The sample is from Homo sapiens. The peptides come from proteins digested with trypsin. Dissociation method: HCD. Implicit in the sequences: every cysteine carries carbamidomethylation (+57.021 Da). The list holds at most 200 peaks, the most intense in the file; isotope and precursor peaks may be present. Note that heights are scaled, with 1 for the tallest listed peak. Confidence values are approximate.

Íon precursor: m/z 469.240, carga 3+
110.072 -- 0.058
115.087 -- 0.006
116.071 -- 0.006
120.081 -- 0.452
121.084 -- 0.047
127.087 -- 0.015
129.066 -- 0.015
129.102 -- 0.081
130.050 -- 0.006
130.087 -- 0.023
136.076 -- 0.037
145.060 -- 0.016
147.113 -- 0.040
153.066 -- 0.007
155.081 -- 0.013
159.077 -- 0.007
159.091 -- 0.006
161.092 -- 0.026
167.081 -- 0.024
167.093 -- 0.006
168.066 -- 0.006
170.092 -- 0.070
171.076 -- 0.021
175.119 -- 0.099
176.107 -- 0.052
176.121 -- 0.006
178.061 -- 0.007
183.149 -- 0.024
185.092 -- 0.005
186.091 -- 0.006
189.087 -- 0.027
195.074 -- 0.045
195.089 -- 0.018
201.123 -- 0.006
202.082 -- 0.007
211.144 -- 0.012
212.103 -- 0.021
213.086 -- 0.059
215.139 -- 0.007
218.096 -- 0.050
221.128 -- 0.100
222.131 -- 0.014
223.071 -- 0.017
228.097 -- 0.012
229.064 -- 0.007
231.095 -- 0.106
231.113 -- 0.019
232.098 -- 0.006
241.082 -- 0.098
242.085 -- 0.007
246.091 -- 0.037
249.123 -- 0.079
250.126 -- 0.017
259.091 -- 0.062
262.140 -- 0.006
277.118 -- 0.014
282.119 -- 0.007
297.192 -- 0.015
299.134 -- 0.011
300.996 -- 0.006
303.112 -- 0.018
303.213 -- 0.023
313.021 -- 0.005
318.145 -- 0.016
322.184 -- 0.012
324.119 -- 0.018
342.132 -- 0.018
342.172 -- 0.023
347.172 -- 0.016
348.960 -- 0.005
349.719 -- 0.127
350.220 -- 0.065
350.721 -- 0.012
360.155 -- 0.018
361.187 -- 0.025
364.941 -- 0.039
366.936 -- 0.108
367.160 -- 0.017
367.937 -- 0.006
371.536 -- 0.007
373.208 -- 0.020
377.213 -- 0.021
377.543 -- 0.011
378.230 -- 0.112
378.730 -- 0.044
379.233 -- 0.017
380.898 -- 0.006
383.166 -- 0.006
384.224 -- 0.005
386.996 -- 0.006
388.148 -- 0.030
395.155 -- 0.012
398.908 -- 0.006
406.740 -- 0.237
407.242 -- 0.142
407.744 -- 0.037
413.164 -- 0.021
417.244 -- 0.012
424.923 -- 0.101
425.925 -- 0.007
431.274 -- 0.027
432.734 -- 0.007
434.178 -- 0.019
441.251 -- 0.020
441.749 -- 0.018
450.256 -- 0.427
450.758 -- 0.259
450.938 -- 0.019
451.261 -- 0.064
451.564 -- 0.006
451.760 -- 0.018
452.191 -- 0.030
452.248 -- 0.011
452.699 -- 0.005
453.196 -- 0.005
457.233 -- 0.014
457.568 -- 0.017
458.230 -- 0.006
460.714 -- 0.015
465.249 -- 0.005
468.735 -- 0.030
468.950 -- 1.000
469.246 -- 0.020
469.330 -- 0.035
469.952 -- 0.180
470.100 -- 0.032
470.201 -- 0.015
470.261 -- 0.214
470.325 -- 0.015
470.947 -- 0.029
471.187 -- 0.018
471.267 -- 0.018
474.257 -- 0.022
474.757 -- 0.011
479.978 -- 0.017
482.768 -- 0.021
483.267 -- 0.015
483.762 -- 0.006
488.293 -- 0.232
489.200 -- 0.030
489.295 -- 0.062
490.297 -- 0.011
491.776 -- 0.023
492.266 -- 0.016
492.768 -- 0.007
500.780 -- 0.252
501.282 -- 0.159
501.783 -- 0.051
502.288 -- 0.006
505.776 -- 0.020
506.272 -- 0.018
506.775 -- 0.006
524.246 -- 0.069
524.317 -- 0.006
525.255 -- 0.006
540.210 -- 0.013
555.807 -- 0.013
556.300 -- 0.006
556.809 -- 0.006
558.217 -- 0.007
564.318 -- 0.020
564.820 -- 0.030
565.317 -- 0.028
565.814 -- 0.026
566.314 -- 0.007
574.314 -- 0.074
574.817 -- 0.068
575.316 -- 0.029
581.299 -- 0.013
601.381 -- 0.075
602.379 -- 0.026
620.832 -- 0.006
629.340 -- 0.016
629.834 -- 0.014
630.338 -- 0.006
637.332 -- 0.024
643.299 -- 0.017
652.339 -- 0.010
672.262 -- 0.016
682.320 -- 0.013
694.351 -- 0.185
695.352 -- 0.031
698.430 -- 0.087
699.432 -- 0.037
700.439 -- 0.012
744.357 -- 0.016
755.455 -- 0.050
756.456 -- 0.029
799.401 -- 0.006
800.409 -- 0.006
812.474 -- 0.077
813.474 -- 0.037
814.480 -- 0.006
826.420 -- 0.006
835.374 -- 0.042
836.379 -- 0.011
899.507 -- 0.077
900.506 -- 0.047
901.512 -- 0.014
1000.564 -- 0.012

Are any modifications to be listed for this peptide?
No, none to report.

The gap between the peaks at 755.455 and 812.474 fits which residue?
With a residue mass of 57.021, glycine (G) matches the gap of 57.019.

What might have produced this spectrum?
EEFTSGGPLGQKR (99%)

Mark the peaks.
  120.081 immonium F
  121.084 immonium F isotope
  127.087 internal GP-CO
  145.060 internal SG
  155.081 internal GP
  161.092 internal TS-CO
  171.076 internal TS-H2O
  175.119 y(1)
  176.121 y(1) isotope
  183.149 internal PL-CO
  189.087 internal TS
  202.082 internal SGG
  211.144 internal PL
  212.103 internal GGP
  221.128 internal FT-CO
  222.131 internal FT-CO isotope
  231.095 a(2)
  231.113 internal FT-H2O
  232.098 a(2) isotope
  241.082 b(2)-H2O
  242.085 b(2)-H2O isotope
  249.123 internal FT
  250.126 internal FT isotope
  259.091 b(2)
  277.118 internal EF
  299.134 internal SGGP
  303.213 y(2)
  349.719 y(6)++
  350.220 y(6)++ isotope
  350.721 y(6)++ 2nd isotope
  378.230 y(7)++
  378.730 y(7)++ isotope
  379.233 y(7)++ 2nd isotope
  388.148 b(3)-H2O
  406.740 y(8)++
  407.242 y(8)++ isotope
  407.744 y(8)++ 2nd isotope
  431.274 y(3)
  441.251 y(9)-H2O++
  441.749 y(9)-H2O++ isotope
  450.256 y(9)++
  450.758 y(9)++ isotope
  451.261 y(9)++ 2nd isotope
  451.760 y(9)++ 3rd isotope
  488.293 y(4)
  489.200 b(4)-H2O
  489.295 y(4) isotope
  490.297 y(4) 2nd isotope
  491.776 y(10)-H2O++
  492.266 y(10)-NH3++
  492.768 y(10)-NH3++ isotope
  500.780 y(10)++
  501.282 y(10)++ isotope
  501.783 y(10)++ 2nd isotope
  502.288 y(10)++ 3rd isotope
  524.317 internal PLGQK
  574.314 y(11)++
  574.817 y(11)++ isotope
  575.316 y(11)++ 2nd isotope
  601.381 y(5)
  602.379 y(5) isotope
  698.430 y(6)
  699.432 y(6) isotope
  700.439 y(6) 2nd isotope
  755.455 y(7)
  756.456 y(7) isotope
  812.474 y(8)
  813.474 y(8) isotope
  814.480 y(8) 2nd isotope
  899.507 y(9)
  900.506 y(9) isotope
  901.512 y(9) 2nd isotope

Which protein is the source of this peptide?
Platelet-activating factor acetylhydrolase IB subunit beta (PAFAH1B1, P43034), residues 77 to 89.

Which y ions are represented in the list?
y1, y2, y3, y4, y5, y6, y7, y8, y9, y10 and y11.

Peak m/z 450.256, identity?
You are looking at y(9)++ at m/z 450.256, which corresponds to the last 9 residues (SGGPLGQKR), charge 2+.